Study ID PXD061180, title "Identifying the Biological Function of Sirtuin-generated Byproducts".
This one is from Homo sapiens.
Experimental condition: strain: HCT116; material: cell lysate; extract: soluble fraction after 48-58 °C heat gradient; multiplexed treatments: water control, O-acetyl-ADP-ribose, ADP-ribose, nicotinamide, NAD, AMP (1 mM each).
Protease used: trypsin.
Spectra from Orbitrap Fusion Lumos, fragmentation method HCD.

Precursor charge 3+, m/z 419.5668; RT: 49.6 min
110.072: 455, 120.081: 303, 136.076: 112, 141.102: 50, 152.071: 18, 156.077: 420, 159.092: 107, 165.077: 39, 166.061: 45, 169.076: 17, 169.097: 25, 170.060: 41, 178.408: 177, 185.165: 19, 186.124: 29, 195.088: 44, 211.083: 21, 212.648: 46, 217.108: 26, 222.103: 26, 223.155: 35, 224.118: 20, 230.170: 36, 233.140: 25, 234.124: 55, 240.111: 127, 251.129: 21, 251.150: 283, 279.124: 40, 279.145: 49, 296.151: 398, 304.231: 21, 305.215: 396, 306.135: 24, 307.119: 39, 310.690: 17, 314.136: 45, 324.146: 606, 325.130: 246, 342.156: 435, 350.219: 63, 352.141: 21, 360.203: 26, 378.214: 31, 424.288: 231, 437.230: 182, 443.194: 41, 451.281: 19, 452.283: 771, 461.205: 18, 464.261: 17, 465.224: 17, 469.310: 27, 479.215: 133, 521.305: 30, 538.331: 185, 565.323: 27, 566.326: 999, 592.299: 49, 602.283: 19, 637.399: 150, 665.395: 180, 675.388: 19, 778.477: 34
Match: (tmtpro)-FNVLHWH
Conf.: 99%
Mods: a TMTpro tag on the N-terminus
Chemical formula: C55[13C]7H86N14[15N]2O12
Monoisotopic mass: 1255.6787 Da
Precursor mass error: -0.1 ppm
Explained intensity: 75%
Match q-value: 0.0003
Protein match: Beta-hexosaminidase subunit beta (HEXB, P07686)
Peak annotations: imm H = 110.072, imm F = 120.081, y1 = 156.077, imm W = 159.092, internal-LH-CO = 223.155, y3++ = 240.111, internal-LH = 251.150, intact tag = 305.215, y2-H2O = 324.146, y2 = 342.156, internal-VLH = 350.219, a1 = 424.288, internal-LHW = 437.230, b1 = 452.283, y3-H2O = 461.205, internal-NVLH = 464.261, y3 = 479.215, a2 = 538.331, b2 = 566.326, y4 = 592.299, a3 = 637.399, b3 = 665.395, b4 = 778.477